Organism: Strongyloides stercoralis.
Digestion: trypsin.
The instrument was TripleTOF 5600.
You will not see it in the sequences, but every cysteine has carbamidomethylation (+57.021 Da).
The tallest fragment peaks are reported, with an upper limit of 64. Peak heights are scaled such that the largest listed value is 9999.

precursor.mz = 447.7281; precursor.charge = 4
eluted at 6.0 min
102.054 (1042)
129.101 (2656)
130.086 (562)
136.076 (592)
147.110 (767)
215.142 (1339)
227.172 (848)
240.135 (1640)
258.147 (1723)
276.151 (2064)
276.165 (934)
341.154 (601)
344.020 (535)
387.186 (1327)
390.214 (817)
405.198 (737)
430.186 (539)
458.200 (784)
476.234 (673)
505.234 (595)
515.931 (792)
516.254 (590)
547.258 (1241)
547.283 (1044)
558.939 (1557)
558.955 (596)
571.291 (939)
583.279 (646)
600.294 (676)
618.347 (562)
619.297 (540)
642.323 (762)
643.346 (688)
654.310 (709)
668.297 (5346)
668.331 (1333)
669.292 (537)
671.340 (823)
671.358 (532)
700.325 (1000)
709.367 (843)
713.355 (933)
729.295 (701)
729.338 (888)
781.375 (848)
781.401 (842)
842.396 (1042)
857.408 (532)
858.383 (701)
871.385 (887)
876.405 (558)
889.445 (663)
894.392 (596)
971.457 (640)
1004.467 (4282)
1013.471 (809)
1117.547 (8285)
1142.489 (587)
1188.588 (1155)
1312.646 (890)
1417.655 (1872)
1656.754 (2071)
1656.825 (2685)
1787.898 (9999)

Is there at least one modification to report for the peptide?
No modification to report.

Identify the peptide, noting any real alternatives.
#1 LEKDNALDRADAAEEK (0.99)

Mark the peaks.
* 276.15 = y2
* 405.20 = y3
* 476.23 = y4
* 547.28 = y5
* 889.45 = y8
* 1004.47 = y9
* 1117.55 = y10
* 1188.59 = y11
* 1417.66 = y13
* 515.93 = y14³⁺
* 558.94 = y15³⁺
* 600.29 = b5
* 671.34 = b6
* 1312.65 = b12
* 129.10 = y1-H2O
* 130.09 = y1-NH3
* 258.15 = y2-H2O
* 387.19 = y3-H2O
* 700.33 = y13-H2O²⁺
* 1656.75 = y15-H2O
* 583.28 = b5-NH3
* 654.31 = b6-NH3
* 215.14 = a2
* 643.35 = a6
* 458.20 = int DRAD
* 102.05 = Imm-E